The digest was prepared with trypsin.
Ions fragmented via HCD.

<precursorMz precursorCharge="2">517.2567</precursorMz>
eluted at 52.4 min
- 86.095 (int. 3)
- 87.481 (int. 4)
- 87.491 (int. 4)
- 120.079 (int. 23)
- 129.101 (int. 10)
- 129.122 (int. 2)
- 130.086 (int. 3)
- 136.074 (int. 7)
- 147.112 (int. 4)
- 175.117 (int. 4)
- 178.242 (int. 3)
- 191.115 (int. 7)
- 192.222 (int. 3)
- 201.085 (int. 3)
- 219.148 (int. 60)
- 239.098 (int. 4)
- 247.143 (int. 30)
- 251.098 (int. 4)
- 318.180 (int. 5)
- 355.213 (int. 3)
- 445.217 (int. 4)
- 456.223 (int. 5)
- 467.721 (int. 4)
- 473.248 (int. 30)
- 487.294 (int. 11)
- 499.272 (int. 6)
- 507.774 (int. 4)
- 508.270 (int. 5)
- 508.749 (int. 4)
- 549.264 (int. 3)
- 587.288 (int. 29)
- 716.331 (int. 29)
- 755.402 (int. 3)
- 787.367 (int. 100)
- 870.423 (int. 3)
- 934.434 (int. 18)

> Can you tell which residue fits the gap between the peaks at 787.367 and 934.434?
The gap amounts to 147.067; the matching residue is phenylalanine (F) at residue mass 147.068.

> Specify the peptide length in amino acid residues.
9 residues long.

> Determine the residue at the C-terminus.
R, that is, arginine.

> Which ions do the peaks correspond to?
mz,ion
787.37,y7
219.15,a2
247.14,b2
473.25,y4
716.33,y6
587.29,y5
120.08,F immonium
934.43,y8
456.22,y4-NH3
318.18,b3
467.72,y8++
175.12,y1
201.09,int. AE

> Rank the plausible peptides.
VFAENPNSR [99%]

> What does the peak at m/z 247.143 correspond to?
mz=247.143; ion=b2; description=the first 2 residues (VF), charge 1+

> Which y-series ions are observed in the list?
y1, y4, y5, y6, y7 and y8.

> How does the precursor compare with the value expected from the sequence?
0.0 ppm, based on a calculated m/z of 517.2567.